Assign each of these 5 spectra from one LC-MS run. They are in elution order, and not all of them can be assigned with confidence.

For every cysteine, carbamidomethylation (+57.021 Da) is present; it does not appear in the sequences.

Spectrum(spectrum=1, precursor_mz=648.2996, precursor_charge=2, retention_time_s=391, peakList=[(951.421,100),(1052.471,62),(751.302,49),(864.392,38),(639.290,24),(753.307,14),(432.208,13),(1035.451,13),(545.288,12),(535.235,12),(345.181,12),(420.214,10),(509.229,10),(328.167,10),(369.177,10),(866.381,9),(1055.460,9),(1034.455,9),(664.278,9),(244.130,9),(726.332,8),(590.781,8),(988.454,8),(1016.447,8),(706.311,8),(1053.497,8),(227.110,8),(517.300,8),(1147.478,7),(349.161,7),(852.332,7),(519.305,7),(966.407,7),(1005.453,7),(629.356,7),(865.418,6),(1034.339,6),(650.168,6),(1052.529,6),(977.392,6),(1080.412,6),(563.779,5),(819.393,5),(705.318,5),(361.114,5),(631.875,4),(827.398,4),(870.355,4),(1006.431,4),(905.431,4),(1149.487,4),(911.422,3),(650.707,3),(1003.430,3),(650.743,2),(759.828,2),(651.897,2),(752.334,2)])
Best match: DKTSISES[+27.9949]GSEK, probability 0.60; else DKTSISESGS[+27.9949]EK, probability 0.30
The doubt is over which residue is modified.
Labelled peaks for the leading candidate:
* 951.42 = y9
* 1052.47 = y10
* 751.30 = y7
* 864.39 = y8
* 639.29 = precursor-H2O^2
* 432.21 = b4
* 1035.45 = y10-NH3
* 545.29 = b5
* 535.24 = y5
* 345.18 = b3
* 420.21 = y4
* 1034.46 = y10-H2O
* 664.28 = y6
* 244.13 = b2
* 590.78 = y11^2
* 517.30 = a5
* 1149.49 = b11
* 1003.43 = b10-NH3

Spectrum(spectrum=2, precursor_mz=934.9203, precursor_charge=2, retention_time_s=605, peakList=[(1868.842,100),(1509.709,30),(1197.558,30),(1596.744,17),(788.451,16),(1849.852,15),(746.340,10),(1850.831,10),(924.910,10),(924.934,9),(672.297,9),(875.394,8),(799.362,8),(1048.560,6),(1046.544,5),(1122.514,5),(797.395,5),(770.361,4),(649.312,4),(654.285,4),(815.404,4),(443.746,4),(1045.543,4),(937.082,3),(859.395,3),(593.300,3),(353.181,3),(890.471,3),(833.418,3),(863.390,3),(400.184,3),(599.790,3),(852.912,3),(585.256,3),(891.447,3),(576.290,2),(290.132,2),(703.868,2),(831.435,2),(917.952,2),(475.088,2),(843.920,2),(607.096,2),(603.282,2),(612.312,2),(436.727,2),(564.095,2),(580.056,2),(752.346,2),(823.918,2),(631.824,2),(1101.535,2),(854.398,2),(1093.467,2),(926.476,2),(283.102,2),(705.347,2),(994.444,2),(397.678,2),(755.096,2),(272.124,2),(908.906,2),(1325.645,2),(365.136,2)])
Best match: GSQSPQSPPGAQGN[+0.9840]WNQK, probability 0.25; else GSQSPQSPPGAQGNWN[+0.9840]QK, probability 0.20; else GSQSPQSPPGAQGNWNQ[+0.9840]K, probability 0.15
The doubt is over which residue is modified.
Labelled peaks for the leading candidate:
* 1868.84 = precursor
* 1509.71 = y14
* 1197.56 = y11
* 1596.74 = y15
* 746.34 = y14-H2O^2
* 672.30 = b7
* 875.39 = y7
* 1122.51 = b12
* 654.29 = b7-H2O
* 400.18 = internal SQSP
* 585.26 = b6
* 854.40 = y16-NH3^2
* 994.44 = b11

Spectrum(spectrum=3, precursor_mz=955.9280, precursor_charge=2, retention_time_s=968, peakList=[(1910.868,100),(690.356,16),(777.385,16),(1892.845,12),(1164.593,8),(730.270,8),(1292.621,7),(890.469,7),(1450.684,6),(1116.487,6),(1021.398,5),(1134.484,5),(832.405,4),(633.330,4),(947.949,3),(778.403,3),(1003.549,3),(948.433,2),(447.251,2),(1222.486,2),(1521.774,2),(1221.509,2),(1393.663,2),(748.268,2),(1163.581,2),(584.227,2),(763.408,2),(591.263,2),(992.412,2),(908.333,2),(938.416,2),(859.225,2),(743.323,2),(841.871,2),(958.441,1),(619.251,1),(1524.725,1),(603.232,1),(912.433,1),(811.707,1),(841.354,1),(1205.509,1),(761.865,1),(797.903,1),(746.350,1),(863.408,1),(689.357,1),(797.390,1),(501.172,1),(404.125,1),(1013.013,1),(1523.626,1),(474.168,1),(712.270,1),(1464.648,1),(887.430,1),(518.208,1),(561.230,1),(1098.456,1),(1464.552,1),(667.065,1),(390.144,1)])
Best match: SCAAAGTECLISGWGNT[+27.9949]K, probability 0.55; else SCAAAGTECLIS[+27.9949]GWGNTK, probability 0.20; else SCAAAGTECLISGWGNTK[+27.9949], probability 0.10
The doubt is over which residue is modified.
Labelled peaks for the leading candidate:
* 1910.87 = precursor
* 730.27 = b8-H2O
* 1292.62 = y11
* 1450.68 = y13
* 1116.49 = b11-H2O
* 1021.40 = b10
* 1134.48 = b11
* 832.41 = y16^2
* 1003.55 = y9
* 1221.51 = b12
* 1393.66 = y12
* 1163.58 = y10
* 591.26 = a7
* 908.33 = b9
* 619.25 = b7
* 912.43 = y17^2
* 1464.65 = b14
* 518.21 = b6
* 390.14 = b4

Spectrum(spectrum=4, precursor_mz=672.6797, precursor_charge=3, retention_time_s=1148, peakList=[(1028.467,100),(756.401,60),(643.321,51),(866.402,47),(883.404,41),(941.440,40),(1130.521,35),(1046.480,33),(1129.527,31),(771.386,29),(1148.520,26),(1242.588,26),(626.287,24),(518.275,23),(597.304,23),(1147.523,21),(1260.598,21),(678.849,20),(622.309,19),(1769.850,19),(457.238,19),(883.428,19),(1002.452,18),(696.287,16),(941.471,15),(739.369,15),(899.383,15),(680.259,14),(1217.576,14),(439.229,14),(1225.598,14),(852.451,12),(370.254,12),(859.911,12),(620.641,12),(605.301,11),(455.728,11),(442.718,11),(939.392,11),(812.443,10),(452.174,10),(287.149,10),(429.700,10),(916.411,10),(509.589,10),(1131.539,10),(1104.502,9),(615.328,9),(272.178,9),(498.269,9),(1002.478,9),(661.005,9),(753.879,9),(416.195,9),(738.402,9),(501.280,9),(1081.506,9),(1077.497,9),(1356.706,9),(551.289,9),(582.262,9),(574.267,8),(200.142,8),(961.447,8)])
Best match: INTQWLLTSGT[-18.0106]TEANAWK, probability 0.15; else INTQWLLTSGTT[-18.0106]EANAWK, probability 0.15; else INTQWLLTSGTTE[-18.0106]ANAWK, probability 0.10
The doubt is over which residue is modified.
Labelled peaks for the leading candidate:
* 1028.47 = y10-H2O
* 756.40 = b6
* 643.32 = b5
* 941.44 = y9-H2O
* 1130.52 = y11-NH3
* 1046.48 = y10
* 1129.53 = y11-H2O
* 771.39 = y14-H2O^2
* 1148.52 = y11 isotope
* 1242.59 = y12-H2O
* 626.29 = b5-NH3
* 518.28 = y4
* 1147.52 = y11
* 1260.60 = y12
* 678.85 = y13-NH3^2
* 622.31 = y12-NH3^2
* 457.24 = b4
* 739.37 = b6-NH3
* 439.23 = b4-H2O
* 852.45 = b7-NH3
* 442.72 = y8-H2O^2
* 738.40 = b6-H2O
* 1356.71 = y13-NH3
* 574.27 = y11^2
* 200.14 = a2

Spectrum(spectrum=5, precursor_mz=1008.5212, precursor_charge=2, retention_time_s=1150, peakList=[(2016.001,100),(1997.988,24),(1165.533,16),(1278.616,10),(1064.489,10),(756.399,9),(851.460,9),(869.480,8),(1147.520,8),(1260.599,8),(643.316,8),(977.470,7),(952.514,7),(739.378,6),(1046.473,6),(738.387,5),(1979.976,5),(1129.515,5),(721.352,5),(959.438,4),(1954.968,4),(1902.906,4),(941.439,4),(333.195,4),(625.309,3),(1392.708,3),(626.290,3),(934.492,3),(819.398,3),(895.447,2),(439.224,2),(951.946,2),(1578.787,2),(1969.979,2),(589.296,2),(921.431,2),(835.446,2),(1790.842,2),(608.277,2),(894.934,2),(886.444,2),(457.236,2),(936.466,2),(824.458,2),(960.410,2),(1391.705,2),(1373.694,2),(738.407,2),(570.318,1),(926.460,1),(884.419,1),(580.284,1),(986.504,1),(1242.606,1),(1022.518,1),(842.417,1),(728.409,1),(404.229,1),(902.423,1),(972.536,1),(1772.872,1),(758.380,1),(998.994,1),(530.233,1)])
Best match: INTQWLLT[-18.0106]SGTTEANAWK, probability 0.50; else INTQWLLTSGT[-18.0106]TEANAWK, probability 0.30
The doubt is over which residue is modified.
Labelled peaks for the leading candidate:
* 2016.00 = precursor
* 1064.49 = y10
* 756.40 = b6
* 851.46 = b7-H2O
* 869.48 = b7
* 1147.52 = y11
* 1260.60 = y12
* 643.32 = b5
* 977.47 = y9
* 952.51 = b8
* 739.38 = b6-NH3
* 1046.47 = y10-H2O
* 738.39 = b6-H2O
* 1129.52 = y11-H2O
* 959.44 = y9-H2O
* 1902.91 = y17
* 333.20 = y2
* 625.31 = b5-H2O
* 626.29 = b5-NH3
* 934.49 = b8-H2O
* 819.40 = y7
* 439.22 = b4-H2O
* 951.95 = y17^2
* 589.30 = y5
* 894.93 = y16^2
* 886.44 = y16-NH3^2
* 457.24 = b4
* 1373.69 = y13
* 1242.61 = y12-H2O
* 1022.52 = b9-NH3
* 404.23 = y3
* 902.42 = y8-H2O
* 530.23 = internal NTQW

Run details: This one is from Mus musculus. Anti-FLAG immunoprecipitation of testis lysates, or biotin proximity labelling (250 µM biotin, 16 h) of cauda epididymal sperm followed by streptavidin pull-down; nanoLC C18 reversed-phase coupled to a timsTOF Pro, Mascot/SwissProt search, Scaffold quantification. Recorded for this sample: method: nanoLC-MS/MS, timsTOF Pro. Proteins were digested with trypsin.